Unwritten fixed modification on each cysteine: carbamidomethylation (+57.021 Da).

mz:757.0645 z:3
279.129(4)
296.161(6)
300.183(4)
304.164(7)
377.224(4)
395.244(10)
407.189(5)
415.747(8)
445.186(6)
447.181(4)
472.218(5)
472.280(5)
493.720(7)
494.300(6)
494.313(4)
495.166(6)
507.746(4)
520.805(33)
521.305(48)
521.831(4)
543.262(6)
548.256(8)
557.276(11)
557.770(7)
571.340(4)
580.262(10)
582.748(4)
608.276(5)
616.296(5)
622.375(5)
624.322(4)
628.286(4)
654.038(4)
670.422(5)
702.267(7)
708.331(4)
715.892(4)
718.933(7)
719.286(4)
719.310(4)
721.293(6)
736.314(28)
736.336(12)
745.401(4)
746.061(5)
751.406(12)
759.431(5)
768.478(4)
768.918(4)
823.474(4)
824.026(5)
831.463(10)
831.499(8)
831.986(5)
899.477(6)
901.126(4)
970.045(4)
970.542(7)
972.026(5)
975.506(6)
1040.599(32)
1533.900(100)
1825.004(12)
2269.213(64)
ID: CGINYQPPTVVPGGDLAKVQR, 60%
Observed mass: 2268.172 Da
Peak assignments: 296.161: internal PPT | 445.186: b4+ | 472.280: y9++ | 494.300: internal PPTVV | 520.805: y10++ | 718.933: y14++ | 719.286: b6-NH3+ | 736.314: b6+ | 751.406: precursor-NH3+++ | 831.463: y16++ | 970.045: y18++ | 970.542: y18++ isotope | 975.506: b19-NH3++ | 1040.599: y10+ | 1533.900: y15+ | 1825.004: y17+

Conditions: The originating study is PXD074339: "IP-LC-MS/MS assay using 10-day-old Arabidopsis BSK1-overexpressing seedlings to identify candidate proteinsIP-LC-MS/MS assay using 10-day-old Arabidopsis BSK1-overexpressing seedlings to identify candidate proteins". Sampled organism(s): Arabidopsis thaliana. Conditions of this sample: material: seedlings; time: 10 days; extract: anti-GFP immunoprecipitation. For digestion, trypsin was used. The instrument was timsTOF Pro, and the fragmentation method was CID.